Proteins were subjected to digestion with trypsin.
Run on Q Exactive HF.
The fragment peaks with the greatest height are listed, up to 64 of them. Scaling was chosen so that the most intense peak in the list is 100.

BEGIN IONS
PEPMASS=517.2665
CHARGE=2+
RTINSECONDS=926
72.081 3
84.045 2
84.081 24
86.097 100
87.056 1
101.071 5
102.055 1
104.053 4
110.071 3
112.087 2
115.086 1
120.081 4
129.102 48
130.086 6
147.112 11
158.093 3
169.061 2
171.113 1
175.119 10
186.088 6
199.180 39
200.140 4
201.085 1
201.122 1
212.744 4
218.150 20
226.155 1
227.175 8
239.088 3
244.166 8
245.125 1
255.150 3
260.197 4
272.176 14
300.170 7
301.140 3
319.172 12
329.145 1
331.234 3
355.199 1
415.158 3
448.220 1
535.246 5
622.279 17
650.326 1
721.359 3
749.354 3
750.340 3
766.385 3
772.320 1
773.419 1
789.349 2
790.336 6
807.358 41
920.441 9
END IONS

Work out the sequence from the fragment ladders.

The precursor's neutral mass is 1032.518 Da, given m/z 517.2665 and charge 2+.

y series | from C-terminus | start H2O + H+ (19.018):
y1 175.119: +156.101 = R
y3 319.172: +144.053 = a gap (could be G + S, in either order)
y4 448.220: +129.048 = E
y5 535.246: +87.026 = S
y6 622.279: +87.033 = S
y7 750.340: +128.061 = Q
y8 807.358: +57.018 = G
y9 920.441: +113.083 = L/I
The whole peptide (MH+) lies 113.08 above the last y ion, matching L/I

Putting the steps together: LLGQSSE[144.053 Da]R. This is not a full sequence. L stands for leucine or isoleucine, which have the same mass.

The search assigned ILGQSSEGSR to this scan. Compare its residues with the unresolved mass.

- GS: calculated 144.053, observed 144.053
Total: 1032.520 Da calculated, 1032.518 Da from the precursor.

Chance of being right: 0.99
Annotated peaks: imm(E-H2O) (84.045), imm(L/I) (86.097), imm(Q) (101.071), imm(E) (102.055), imm(R-NH3) (112.087), y1-NH3 (158.093), internal LG (171.113), y1 (175.119), internal GQ (186.088), a2 (199.180), b2 (227.175), y2-NH3 (245.125), y3 (319.172), y4 (448.220), y5 (535.246), y6 (622.279), y7 (750.340), y8-H2O (789.349), y8-NH3 (790.336), y8 (807.358), y9 (920.441)